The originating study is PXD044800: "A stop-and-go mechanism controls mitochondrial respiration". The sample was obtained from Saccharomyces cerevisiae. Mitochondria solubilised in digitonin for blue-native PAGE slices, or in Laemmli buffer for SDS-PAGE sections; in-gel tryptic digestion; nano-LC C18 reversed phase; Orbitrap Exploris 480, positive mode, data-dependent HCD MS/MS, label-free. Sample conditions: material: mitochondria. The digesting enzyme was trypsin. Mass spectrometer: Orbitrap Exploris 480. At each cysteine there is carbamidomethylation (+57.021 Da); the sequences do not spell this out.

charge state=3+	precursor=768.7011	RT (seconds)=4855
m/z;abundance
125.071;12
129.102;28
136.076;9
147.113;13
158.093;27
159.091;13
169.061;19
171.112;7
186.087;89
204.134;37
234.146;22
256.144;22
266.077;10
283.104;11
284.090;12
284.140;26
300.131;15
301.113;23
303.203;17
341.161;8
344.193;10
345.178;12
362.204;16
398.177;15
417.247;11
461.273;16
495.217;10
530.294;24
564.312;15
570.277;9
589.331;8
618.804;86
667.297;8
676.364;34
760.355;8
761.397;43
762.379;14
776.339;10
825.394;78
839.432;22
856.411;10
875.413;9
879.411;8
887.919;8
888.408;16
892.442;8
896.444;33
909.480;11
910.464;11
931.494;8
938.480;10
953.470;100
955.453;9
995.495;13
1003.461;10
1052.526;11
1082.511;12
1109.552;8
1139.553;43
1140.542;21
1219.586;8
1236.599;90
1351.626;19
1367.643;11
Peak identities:
147.113: y1 +K
204.134: y2 +G
303.203: y3 +V
417.247: y4 +N
564.312: y5 +F
825.394: y8 +GGM(ox)
938.480: y9 +L
995.495: y10 +G
1052.526: y11 +G
1109.552: y12 +G
887.919: y20++
530.294: b5
839.432: b8 +PPN(deam)
910.464: b9 +A
129.102: y1-H2O
761.397: y8-CH4SO
879.411: y20-NH3++
892.442: b9-H2O
760.355: b18-NH3++
300.131: internal ANGG
301.113: internal N(deam)AN
ID: KINSSPPN(deam)ANGGGGGGLGGM(ox)FNVGK [medium, 65%]; KINSSPPNAN(deam)GGGGGGLGGM(ox)FNVGK [very low, 25%]
Protein's organism: Saccharomyces cerevisiae